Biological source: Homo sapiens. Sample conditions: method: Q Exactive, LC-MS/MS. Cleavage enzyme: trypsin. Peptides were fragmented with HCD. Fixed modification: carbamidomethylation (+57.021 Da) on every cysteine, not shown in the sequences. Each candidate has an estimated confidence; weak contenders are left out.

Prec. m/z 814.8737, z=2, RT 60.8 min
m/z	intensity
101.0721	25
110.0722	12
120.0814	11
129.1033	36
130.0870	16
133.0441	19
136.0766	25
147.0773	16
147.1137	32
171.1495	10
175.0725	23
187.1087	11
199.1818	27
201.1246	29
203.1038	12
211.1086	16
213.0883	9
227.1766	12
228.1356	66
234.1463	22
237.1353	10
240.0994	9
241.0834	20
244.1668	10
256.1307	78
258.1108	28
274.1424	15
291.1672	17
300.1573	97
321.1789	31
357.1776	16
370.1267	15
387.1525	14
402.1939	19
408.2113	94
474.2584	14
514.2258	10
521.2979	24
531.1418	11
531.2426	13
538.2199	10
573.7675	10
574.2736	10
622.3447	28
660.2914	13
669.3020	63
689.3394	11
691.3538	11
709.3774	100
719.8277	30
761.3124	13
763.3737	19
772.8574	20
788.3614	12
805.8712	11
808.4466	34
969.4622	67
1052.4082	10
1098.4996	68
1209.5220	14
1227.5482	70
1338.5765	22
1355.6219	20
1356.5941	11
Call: SSVQ[Deamidated]EECVSTISSSK
How sure: 0.75
Next best: SSVQEECVSTISSSK via the M+1 peak (confidence 0.20)
Deamidation and a 13C precursor both add about 1 Da.
Source protein: tRNA methyltransferase 10 homolog C (TRMT10C, Q7L0Y3)
Species: Homo sapiens
Peak labels, assuming the first:
129.1033 → y1-H2O+
130.0870 → y1-NH3+
133.0441 → imm C(cam)
147.0773 → a2+
147.1137 → y1+
175.0725 → b2+
234.1463 → y2+
256.1307 → b3-H2O+
274.1424 → b3+
321.1789 → y3+
408.2113 → y4+
521.2979 → y5+
622.3447 → y6+
669.3020 → y12-H2O++
709.3774 → y7+
805.8712 → prec-H2O++
808.4466 → y8+
1338.5765 → y12-NH3+